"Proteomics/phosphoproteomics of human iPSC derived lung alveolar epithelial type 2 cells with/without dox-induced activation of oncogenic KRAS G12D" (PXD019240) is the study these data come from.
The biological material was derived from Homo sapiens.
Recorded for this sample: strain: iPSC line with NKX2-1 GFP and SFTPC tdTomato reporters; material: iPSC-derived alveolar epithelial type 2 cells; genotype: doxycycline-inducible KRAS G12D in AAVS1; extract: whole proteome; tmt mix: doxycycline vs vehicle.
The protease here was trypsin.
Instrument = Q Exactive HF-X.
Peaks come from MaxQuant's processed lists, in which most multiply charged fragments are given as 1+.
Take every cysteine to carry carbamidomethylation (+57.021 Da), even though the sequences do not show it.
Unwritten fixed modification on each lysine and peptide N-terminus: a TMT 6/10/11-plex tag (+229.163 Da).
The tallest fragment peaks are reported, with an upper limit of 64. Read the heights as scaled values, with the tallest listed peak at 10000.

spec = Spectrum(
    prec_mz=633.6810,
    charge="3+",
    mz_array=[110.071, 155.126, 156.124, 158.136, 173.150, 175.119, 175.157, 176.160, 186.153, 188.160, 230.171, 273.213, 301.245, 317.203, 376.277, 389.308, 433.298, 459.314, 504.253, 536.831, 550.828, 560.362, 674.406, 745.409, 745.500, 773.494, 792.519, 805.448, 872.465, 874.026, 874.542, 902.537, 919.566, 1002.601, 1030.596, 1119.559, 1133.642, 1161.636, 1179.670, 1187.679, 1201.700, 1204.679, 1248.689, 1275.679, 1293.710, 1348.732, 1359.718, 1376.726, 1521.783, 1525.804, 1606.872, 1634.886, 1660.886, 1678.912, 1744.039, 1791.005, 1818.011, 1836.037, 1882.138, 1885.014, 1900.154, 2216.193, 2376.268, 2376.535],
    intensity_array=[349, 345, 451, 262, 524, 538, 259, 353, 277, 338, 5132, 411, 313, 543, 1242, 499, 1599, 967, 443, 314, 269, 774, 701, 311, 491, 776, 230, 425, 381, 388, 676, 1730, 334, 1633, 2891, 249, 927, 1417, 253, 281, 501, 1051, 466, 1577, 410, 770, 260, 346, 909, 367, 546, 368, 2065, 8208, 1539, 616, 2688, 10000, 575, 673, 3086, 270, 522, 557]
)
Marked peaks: {"376.277": "y1", "773.494": "b3", "902.537": "b4", "1030.596": "b5", "1161.636": "b6", "1275.679": "b7", "1376.726": "b8", "459.314": "y2-CH4SO", "560.362": "y3-CH4SO", "674.406": "y4-CH4SO", "805.448": "y5-CH4SO", "745.500": "a3", "874.542": "a4", "1002.601": "a5", "1133.642": "a6", "1348.732": "a8", "230.171": "tag ion"}
Peptide call: GKEEQMNTM[Oxidation]K
Assignment confidence: very high, 99%
Calculated monoisotopic mass: 1898.0210 Da | Mass error: +0.1 ppm | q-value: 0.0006 | Taxon: Homo sapiens | Residues whose order the peaks leave open: G1-E3